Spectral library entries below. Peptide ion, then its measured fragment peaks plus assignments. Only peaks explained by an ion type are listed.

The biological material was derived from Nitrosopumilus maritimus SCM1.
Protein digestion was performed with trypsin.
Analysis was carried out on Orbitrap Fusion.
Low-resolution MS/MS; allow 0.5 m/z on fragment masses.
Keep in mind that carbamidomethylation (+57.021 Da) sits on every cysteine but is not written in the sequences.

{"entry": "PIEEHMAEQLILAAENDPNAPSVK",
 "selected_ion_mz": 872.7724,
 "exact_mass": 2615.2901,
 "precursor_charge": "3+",
 "mz": [430.3, 431.3, 501.3, 533.2, 589.8, 646.3, 712.4, 713.4, 738.4, 808.4, 827.4, 937.5, 938.5, 941.5, 942.5, 1065.5, 1066.5, 1070.6, 1071.5, 1141.6, 1178.7, 1212.6, 1213.6, 1291.7, 1292.7, 1325.7, 1326.7],
 "intensity": [80, 16, 11, 76, 100, 42, 77, 32, 14, 10, 12, 17, 10, 33, 17, 36, 20, 33, 22, 37, 39, 45, 27, 26, 19, 25, 18],
 "ion": ["y(4)", "y(4) isotope", "y(5)", "b(9)++", "b(10)++", "b(11)++", "y(7)", "y(7) isotope", "b(13)++", "b(7)", "y(8)", "b(8)", "b(8) isotope", "y(9)", "y(9) isotope", "b(9)", "b(9) isotope", "y(10)", "y(10) isotope", "y(11)", "b(10)", "y(12)", "y(12) isotope", "b(11)", "b(11) isotope", "y(13)", "y(13) isotope"]}
Posterior probability: 0.99